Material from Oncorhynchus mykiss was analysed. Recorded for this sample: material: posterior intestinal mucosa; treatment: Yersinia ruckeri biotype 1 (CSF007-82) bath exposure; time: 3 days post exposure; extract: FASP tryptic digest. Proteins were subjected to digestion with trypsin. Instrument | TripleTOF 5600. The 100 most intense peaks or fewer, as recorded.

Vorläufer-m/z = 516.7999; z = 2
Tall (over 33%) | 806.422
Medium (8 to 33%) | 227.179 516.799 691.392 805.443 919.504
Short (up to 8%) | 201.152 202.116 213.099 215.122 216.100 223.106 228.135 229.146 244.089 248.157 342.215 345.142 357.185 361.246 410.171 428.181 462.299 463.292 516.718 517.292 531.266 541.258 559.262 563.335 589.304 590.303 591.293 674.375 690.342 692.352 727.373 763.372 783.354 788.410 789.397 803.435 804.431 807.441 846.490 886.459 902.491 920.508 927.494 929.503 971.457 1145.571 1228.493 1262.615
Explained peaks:
  248.157 y2 +TK
  361.246 y3 +L
  462.299 y4 +T
  563.335 y5 +T
  691.392 y6 +Q
  806.422 y7 +D
  919.504 y8 +L
  227.179 b2 +LL
  674.375 y6-NH3
  788.410 y7-H2O
  789.397 y7-NH3
  902.491 y8-NH3
  516.799 p(2+)
  244.089 int. DQ
  920.508 y8 isotope
What it could be: {"LLDQTTLTK": "confident, 99%"}
Mods: none
Formula: C45H81N11O16
Precursor mass error: -1.0 ppm
Share of listed intensity explained: 68%
Measured neutral mass: 1031.585 Da